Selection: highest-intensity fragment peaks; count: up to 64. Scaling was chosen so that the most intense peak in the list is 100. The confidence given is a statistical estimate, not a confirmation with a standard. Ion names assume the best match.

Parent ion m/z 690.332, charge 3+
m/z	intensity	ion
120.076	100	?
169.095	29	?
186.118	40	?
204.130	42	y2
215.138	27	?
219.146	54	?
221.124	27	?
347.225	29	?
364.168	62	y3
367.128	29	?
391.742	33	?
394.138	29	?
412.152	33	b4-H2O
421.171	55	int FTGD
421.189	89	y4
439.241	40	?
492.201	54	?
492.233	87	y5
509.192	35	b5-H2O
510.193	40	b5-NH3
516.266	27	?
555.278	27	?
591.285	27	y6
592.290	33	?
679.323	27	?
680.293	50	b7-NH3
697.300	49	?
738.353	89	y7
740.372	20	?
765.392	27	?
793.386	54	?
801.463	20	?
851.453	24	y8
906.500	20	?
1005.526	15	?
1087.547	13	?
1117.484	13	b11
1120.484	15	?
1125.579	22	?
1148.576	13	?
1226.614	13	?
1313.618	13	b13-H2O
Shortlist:
1) EGENPAVFTGDTLFVAGC(cam)GK [fairly high, 90%]
Elemental formula: C90H137N23O31S
Explained intensity: 43%
Precursor neutral mass: 2067.974 Da
Stretches of unproven order: E1-D11, G19-K20

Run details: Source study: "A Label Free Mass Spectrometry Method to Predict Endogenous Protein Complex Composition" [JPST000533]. The sample comes from Arabidopsis thaliana. Peptides were produced with trypsin as the protease.